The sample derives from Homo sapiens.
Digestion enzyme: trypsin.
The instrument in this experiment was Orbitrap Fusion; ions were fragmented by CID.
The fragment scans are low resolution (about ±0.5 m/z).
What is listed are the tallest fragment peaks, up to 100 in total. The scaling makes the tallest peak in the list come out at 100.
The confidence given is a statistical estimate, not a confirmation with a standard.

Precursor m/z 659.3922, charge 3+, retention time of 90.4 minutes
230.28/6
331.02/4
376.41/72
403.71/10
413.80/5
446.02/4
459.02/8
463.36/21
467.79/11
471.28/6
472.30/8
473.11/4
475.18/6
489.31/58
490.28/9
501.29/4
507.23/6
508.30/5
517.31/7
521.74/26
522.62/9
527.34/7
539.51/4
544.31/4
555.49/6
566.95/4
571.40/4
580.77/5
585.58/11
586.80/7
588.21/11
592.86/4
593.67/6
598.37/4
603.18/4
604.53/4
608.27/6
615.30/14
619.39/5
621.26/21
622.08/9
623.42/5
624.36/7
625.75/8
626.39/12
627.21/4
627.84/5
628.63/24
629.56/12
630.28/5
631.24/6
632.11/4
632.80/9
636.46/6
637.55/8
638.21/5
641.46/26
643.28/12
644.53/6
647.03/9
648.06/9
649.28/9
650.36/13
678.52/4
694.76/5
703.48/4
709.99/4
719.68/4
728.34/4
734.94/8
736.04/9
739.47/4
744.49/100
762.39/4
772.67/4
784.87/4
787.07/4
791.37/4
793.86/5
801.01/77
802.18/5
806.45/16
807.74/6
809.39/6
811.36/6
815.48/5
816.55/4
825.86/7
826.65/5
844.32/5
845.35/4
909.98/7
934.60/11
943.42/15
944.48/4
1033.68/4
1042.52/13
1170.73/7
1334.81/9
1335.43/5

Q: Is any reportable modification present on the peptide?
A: Yep: a TMT 6/10/11-plex tag on the N-terminus, acetylation on K12 and a TMT 6/10/11-plex tag on K14.

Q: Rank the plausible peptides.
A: [TMT6plex]-VAGQDGSVVQFK[Acetyl]IK[TMT6plex] (99%)

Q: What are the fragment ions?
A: b12 2+ (744.49); b13 2+ (801.01); y1 (376.41); y2 (489.31); b9 2+ (521.74); y3-H2O (641.46); b8-H2O 2+ (463.36); y4 (806.45); b8 (943.42); b11-H2O 2+ (650.36); b9 (1042.52); y5 (934.60); b10 2+ (585.58); y5 2+ (467.79); y4 2+ (403.71); y2 M+1 (490.28); b10 (1170.73); y2-H2O (471.28); b7 (844.32); b8 M+1 (944.48); y7 2+ (566.95); y6 (1033.68)

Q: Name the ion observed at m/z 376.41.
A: m/z 376.41 is due to y1, that is, the last residue (K), charge 1+.

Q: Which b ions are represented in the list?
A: b7, b8, b9, b10, b12 and b13.